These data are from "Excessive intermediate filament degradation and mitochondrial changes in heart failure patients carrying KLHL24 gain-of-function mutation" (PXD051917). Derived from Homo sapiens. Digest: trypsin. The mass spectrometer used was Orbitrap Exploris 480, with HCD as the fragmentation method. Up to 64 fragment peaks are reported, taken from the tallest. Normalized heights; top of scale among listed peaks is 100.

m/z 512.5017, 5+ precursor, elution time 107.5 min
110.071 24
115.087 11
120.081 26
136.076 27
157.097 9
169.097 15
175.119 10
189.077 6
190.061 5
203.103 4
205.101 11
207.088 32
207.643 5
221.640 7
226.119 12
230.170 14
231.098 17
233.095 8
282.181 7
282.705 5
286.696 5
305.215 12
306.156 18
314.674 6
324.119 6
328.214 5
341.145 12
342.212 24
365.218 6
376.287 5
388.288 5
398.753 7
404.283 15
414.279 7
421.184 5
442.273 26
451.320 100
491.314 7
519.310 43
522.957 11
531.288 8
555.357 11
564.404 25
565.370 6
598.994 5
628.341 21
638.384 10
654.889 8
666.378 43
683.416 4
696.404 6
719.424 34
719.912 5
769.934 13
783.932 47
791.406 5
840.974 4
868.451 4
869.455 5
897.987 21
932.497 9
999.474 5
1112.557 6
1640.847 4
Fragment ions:
110.071: Imm-H
221.640: b1++
282.705: y2++
305.215: tag ion
342.212: b3++
398.753: b4++
414.279: a1
442.273: b1
451.320: y1
522.957: b11+++
555.357: b2
564.404: y2
598.994: b13+++
654.889: b9++
683.416: b3
783.932: b11++
897.987: b13++
932.497: b14-H2O++
Candidate peptides:
1) [+304.2071]-HLQLAIRGDEELDSLIK[+304.2071] [very high, 99%]
Molecular formula: C101[13C]14H194N26[15N]4O34 | Error: -0.1 ppm | Bond coverage: 9 of 16